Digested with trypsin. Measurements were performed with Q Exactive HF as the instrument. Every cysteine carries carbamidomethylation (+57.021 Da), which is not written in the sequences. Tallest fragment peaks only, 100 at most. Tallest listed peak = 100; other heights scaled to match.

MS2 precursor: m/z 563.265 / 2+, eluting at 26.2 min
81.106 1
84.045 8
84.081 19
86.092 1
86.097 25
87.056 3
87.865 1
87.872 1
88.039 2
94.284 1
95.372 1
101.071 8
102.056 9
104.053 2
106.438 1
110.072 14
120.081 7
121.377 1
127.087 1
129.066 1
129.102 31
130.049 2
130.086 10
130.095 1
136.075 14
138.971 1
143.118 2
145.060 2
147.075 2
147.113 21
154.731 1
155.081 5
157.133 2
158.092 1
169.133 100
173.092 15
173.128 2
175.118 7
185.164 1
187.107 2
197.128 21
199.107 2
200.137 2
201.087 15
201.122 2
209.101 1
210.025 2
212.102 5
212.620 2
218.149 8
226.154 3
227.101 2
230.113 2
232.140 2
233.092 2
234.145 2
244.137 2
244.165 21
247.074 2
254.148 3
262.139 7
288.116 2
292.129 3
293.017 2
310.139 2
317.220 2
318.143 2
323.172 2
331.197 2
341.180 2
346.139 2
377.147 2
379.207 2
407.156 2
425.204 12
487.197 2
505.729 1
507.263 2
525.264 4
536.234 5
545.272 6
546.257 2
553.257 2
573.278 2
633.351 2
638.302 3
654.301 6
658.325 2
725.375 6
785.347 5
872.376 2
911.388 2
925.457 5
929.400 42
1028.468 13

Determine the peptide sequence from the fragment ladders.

The neutral mass is 1124.515 Da for the 2+ precursor at m/z 563.265.

y ladder (C-terminus first), start = water + proton (19.018):
y1 147.113: +128.095 = K
y2 262.139: +115.026 = D
y3 425.204: +163.065 = Y
y4 553.257: +128.053 = Q
y5 654.301: +101.044 = T
y6 785.347: +131.046 = M
y7 872.376: +87.029 = S
y8 929.400: +57.024 = G
y9 1028.468: +99.068 = V
Intact peptide (MH+) less the final y ion: 97.05 = P

The b ions, taken from the N-terminus, build up from a proton (1.007):
b2 197.128: +196.121 = a mass that would fit P + V
b3 254.148: +57.020 = G
b4 341.180: +87.032 = S
b6 573.278: +232.098 = a mass that would fit M + T

Match: PVGSMTQYDK, calculated mass 1124.517 Da.

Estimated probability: 0.99
Fragment ions:
| m/z | ion |
|---|---|
| 169.133 | a2 |
| 929.400 | y8 |
| 129.102 | y1-H2O |
| 197.128 | b2 |
| 147.113 | y1 |
| 84.081 | K-NH3 immonium |
| 136.075 | Y immonium |
| 1028.468 | y9 |
| 425.204 | y3 |
| 130.086 | y1-NH3 |
| 84.045 | Q-NH3 immonium |
| 101.071 | Q immonium |
| 262.139 | y2 |
| 654.301 | y5 |
| 545.272 | a6 |
| 785.347 | y6 |
| 536.234 | y4-NH3 |
| 212.102 | TQ-H2O internal |
| 226.154 | a3 |
| 292.129 | QY internal |
| 254.148 | b3 |
| 573.278 | b6 |
| 230.113 | TQ internal |
| 872.376 | y7 |
| 104.053 | M immonium |
| 553.257 | y4 |
| 323.172 | b4-H2O |
| 145.060 | GS internal |
| 377.147 | GSMT internal |
| 911.388 | y8-H2O |
| 407.156 | QYD internal |
| 88.039 | D immonium |
| 341.180 | b4 |
| 505.729 | y9-H2O^2 |